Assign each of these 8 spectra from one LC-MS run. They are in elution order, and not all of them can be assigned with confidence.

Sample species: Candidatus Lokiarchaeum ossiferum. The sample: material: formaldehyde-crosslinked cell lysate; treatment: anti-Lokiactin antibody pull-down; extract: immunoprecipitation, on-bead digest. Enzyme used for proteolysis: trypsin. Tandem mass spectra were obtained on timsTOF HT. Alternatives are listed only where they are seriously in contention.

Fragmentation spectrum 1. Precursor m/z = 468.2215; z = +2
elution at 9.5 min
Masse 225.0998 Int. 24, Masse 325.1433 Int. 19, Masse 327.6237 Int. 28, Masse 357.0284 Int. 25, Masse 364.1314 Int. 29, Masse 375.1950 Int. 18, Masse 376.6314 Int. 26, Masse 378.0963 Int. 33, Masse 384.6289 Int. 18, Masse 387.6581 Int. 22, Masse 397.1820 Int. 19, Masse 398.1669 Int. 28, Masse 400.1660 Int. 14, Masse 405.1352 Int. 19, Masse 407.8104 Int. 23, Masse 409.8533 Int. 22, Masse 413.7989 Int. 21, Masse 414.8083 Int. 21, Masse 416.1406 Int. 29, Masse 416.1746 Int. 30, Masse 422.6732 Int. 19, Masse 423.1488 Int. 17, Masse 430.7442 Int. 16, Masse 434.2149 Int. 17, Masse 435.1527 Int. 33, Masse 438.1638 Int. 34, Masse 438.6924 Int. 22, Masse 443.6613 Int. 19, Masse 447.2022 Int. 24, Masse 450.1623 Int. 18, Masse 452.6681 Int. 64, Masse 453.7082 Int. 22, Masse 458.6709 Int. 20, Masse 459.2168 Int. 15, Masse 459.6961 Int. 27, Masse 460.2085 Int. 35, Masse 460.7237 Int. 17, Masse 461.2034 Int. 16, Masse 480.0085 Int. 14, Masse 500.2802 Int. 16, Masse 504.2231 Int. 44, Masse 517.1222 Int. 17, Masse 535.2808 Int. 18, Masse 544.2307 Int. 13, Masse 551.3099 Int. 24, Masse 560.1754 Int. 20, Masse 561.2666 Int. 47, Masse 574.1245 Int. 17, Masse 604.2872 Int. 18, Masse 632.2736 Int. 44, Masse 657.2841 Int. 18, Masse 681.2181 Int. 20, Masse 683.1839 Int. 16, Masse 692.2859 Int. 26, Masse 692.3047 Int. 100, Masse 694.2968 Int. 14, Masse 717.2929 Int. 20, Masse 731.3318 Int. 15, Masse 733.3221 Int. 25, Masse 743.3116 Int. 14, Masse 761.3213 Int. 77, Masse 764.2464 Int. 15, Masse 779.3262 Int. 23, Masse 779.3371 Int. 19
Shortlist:
1) SRMEQER [favoured]
Measured neutral mass: 934.428 Da
Fragment assignments: parent-H2O++ = 459.2168; b(4)+ = 504.2231; y(4)-NH3+ = 544.2307; y(4)+ = 561.2666; a(5)+ = 604.2872; b(5)+ = 632.2736; y(5)+ = 692.3047; b(6)-H2O+ = 743.3116; b(6)+ = 761.3213

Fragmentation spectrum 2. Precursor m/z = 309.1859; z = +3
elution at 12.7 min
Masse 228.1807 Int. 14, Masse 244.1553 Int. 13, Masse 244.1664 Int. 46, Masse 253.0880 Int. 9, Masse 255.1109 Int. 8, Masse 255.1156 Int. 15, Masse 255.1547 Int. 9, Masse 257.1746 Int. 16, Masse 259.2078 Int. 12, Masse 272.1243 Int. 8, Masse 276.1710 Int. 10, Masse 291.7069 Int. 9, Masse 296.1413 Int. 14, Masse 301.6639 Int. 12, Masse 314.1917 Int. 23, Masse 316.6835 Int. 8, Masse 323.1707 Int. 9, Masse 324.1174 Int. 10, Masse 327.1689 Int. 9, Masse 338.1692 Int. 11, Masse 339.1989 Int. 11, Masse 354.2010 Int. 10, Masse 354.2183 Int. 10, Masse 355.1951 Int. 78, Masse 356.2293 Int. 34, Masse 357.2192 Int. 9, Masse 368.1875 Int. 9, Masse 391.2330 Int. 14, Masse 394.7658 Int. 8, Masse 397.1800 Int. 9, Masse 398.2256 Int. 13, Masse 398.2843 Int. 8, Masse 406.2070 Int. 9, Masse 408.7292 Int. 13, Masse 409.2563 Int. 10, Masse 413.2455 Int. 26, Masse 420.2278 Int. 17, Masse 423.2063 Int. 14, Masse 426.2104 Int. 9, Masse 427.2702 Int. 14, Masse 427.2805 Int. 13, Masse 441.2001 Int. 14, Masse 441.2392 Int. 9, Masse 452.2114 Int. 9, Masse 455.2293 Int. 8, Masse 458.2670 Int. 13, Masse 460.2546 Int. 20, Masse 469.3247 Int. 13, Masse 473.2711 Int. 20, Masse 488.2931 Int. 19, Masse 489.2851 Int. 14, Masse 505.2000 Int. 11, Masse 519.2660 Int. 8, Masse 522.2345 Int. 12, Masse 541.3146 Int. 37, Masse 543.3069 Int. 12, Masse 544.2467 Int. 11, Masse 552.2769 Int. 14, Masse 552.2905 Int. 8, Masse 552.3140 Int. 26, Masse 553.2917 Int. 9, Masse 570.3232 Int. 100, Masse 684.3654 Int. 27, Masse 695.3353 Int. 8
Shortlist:
1) IKNPTQPK [favoured]
Measured neutral mass: 924.536 Da
Fragment assignments: y(2)+ = 244.1664; b(3)-NH3+ = 339.1989; y(3)-NH3+ = 355.1951; b(3)+ = 356.2293; y(7)-NH3++ = 398.2256; y(4)+ = 473.2711; y(5)-H2O+ = 552.3140; y(5)-NH3+ = 553.2917; y(5)+ = 570.3232; y(6)+ = 684.3654

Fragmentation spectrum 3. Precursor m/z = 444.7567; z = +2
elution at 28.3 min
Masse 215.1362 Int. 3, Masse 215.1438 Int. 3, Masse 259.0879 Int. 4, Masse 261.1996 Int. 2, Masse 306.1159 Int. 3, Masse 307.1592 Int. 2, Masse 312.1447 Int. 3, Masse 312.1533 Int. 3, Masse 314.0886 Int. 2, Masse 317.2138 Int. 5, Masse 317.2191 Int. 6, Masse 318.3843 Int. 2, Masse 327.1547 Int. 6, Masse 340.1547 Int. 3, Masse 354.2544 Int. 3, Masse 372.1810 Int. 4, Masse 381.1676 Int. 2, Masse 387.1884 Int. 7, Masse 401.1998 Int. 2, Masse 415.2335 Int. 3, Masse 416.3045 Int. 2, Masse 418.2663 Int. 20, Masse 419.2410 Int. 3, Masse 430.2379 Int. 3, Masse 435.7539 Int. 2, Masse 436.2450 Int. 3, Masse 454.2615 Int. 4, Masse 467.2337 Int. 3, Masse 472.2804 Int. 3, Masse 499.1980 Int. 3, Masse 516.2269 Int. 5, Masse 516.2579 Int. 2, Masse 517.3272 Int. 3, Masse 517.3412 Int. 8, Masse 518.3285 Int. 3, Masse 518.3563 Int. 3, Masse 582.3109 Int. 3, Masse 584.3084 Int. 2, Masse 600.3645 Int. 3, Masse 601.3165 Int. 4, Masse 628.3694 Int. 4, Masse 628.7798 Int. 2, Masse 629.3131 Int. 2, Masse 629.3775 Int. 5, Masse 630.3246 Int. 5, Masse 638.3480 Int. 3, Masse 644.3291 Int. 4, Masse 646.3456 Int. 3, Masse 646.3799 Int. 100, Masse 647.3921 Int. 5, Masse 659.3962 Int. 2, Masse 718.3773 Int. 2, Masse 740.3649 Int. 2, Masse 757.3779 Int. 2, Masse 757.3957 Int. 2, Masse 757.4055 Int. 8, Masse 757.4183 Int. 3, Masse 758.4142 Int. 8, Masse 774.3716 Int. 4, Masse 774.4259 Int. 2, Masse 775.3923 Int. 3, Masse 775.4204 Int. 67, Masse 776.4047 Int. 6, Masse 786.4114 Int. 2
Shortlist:
1) LEEVTGLK [secure]
Elemental formula: C39H69N9O14 | Calculated mass: 887.4964 Da | Backbone bonds with an ion: 6 of 7 | Measured neutral mass: 887.499 Da
Fragment assignments: a(2)+ = 215.1362; y(3)+ = 317.2191; b(3)+ = 372.1810; internal-EVTG = 387.1884; y(4)+ = 418.2663; parent-H2O++ = 435.7539; parent-NH3++ = 436.2450; y(5)+ = 517.3412; a(6)+ = 601.3165; y(6)-H2O+ = 628.3694; b(6)+ = 629.3131; y(6)+ = 646.3799; y(7)-H2O+ = 757.4055; y(7)+ = 775.4204

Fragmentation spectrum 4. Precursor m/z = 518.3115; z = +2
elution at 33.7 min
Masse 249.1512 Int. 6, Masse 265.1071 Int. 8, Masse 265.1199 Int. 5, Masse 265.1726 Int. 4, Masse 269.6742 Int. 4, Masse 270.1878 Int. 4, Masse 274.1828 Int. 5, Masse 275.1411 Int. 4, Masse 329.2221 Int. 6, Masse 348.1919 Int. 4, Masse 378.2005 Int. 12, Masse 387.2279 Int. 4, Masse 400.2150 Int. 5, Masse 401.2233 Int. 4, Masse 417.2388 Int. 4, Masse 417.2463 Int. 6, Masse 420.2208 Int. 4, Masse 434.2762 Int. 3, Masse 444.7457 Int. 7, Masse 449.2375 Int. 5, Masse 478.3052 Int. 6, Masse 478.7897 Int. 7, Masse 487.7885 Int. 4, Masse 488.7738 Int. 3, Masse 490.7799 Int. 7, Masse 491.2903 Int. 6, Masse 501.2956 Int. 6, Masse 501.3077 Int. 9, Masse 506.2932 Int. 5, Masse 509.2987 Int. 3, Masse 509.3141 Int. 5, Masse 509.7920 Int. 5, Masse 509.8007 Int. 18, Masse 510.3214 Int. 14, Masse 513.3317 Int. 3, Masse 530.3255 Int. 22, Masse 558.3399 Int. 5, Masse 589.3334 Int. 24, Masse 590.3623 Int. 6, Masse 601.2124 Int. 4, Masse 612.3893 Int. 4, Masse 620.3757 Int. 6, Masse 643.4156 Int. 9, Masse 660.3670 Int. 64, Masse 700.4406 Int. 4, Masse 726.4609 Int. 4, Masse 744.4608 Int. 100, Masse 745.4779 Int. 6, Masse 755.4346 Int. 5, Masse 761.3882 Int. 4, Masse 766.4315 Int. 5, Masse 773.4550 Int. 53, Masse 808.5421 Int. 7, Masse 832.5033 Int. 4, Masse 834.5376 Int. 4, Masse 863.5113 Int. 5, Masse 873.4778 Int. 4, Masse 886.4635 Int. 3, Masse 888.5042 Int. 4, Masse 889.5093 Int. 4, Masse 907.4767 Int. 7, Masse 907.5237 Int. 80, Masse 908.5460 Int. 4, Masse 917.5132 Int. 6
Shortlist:
1) KYTILLER [probable]
Elemental formula: C48H82N12O13 | Calculated mass: 1034.6124 Da | Backbone bonds with an ion: 5 of 7 | Measured neutral mass: 1034.608 Da
Fragment assignments: b(2)-NH3+ = 275.1411; internal-YTI = 378.2005; y(3)-NH3+ = 400.2150; y(3)+ = 417.2463; a(4)+ = 478.3052; b(4)+ = 506.2932; parent-H2O++ = 509.3141; parent-NH3++ = 509.8007; y(4)+ = 530.3255; y(5)+ = 643.4156; y(6)-H2O+ = 726.4609; y(6)+ = 744.4608; y(7)-H2O+ = 889.5093; y(7)+ = 907.5237

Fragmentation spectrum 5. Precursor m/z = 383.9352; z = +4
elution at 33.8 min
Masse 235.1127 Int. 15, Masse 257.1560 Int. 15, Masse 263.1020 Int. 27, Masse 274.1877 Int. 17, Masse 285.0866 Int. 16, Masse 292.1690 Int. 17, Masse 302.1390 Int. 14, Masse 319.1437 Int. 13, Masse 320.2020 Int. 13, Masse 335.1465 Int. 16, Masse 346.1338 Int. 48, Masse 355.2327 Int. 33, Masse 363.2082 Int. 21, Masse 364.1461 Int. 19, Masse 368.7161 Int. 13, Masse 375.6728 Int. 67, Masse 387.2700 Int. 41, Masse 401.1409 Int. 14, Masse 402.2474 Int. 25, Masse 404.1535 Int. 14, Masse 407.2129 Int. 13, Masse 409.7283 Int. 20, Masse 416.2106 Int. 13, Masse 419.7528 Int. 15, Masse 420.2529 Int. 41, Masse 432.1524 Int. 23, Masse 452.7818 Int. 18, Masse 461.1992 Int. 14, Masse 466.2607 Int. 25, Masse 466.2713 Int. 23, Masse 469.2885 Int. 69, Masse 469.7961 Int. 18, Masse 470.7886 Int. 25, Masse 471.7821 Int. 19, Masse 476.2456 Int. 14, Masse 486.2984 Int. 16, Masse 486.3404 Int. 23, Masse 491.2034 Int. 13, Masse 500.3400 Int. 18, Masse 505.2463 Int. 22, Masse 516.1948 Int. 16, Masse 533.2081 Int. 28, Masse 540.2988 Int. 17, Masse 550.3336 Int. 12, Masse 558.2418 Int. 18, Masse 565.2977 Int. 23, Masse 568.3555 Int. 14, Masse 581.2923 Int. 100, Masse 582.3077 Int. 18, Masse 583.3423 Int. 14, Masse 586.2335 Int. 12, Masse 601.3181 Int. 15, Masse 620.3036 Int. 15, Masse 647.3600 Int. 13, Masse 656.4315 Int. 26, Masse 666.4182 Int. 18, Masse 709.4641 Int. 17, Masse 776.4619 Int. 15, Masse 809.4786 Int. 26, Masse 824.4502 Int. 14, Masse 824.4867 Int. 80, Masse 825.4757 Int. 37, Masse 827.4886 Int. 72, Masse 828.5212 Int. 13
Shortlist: unassigned
Measured neutral mass: 1531.712 Da

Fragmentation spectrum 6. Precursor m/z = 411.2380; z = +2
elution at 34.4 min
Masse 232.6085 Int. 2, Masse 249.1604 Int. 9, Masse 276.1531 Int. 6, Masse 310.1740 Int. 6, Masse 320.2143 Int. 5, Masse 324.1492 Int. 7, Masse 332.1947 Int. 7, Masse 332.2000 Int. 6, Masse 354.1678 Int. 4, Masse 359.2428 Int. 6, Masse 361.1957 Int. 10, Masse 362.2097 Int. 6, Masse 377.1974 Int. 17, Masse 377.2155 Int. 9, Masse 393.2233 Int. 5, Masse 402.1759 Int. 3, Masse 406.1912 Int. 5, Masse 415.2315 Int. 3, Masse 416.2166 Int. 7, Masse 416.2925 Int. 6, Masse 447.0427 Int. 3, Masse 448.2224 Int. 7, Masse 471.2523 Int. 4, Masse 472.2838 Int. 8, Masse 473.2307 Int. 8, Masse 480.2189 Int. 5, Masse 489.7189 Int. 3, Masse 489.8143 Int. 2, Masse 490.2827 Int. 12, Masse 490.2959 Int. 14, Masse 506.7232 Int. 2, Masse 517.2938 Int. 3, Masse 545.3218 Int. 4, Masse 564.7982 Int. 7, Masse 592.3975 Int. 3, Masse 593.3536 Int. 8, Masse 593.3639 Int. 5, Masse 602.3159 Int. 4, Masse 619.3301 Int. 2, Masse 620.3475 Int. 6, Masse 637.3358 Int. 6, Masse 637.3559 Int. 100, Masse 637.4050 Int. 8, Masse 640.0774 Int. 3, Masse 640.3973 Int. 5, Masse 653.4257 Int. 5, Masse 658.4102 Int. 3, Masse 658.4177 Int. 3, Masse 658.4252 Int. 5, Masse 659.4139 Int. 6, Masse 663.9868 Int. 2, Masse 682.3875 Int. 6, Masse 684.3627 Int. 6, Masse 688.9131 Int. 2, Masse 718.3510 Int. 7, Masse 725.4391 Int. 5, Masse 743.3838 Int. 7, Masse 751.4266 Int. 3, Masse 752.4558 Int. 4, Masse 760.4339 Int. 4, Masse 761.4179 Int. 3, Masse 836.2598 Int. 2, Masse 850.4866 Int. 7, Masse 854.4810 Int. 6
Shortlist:
1) AIFLTEK [uncertain]
Measured neutral mass: 820.461 Da
Fragment assignments: y(2)+ = 276.1531; y(5)-H2O++ = 310.1740; b(3)+ = 332.1947; y(3)+ = 377.1974; y(4)+ = 490.2827; y(5)+ = 637.3559

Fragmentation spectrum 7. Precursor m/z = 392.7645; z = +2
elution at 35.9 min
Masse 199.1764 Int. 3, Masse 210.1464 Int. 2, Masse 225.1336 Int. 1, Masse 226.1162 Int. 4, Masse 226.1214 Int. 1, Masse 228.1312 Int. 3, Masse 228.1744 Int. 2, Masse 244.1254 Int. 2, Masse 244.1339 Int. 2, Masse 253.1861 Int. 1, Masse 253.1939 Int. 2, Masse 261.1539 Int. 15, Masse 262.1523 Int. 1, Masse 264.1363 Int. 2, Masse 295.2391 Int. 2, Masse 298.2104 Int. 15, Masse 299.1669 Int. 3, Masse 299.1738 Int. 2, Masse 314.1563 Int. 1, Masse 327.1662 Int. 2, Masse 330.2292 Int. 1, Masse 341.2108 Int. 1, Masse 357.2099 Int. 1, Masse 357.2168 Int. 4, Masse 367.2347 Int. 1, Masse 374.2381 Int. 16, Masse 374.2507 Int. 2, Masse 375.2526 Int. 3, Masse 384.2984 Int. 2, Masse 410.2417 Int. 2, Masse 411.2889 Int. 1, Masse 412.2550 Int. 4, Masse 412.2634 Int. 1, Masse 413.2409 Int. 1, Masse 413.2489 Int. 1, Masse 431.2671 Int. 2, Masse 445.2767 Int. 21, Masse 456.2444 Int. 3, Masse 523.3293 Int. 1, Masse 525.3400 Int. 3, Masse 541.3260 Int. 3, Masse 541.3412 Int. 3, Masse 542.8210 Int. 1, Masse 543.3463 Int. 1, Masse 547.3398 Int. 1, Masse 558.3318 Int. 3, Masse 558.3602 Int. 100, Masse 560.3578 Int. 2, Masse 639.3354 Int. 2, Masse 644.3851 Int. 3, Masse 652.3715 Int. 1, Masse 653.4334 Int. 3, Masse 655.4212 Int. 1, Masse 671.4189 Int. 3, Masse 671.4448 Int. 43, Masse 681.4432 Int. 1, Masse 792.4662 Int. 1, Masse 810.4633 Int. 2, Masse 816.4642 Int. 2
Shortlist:
1) IILAINK [probable]
Elemental formula: C37H69N9O9 | Calculated mass: 783.5218 Da | Backbone bonds with an ion: 5 of 6 | Measured neutral mass: 783.514 Da
Fragment assignments: y(2)-NH3+ = 244.1254; y(2)+ = 261.1539; internal-ILA = 298.2104; y(3)-NH3+ = 357.2099; y(3)+ = 374.2381; b(4)+ = 411.2889; internal-LAIN = 412.2550; y(4)+ = 445.2767; y(5)-NH3+ = 541.3412; y(5)+ = 558.3602; y(6)+ = 671.4448

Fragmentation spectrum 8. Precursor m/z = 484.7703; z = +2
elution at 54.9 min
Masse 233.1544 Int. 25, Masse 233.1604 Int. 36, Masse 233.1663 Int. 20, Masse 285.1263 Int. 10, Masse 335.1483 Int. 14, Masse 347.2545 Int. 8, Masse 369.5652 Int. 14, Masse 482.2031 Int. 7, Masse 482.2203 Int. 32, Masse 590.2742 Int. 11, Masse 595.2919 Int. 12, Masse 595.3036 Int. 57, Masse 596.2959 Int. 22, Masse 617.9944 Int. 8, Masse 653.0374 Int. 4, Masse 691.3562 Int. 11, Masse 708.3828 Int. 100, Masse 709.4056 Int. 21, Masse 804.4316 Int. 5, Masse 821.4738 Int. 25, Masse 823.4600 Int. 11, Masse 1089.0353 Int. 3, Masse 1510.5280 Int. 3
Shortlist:
1) FLILFC(cam)R [secure]
Elemental formula: C47H73N11O9S | Calculated mass: 967.5313 Da | Backbone bonds with an ion: 5 of 6 | Measured neutral mass: 967.526 Da
Fragment assignments: a(2)+ = 233.1663; y(2)+ = 335.1483; y(3)+ = 482.2203; y(4)+ = 595.3036; y(5)-NH3+ = 691.3562; y(5)+ = 708.3828; y(6)+ = 821.4738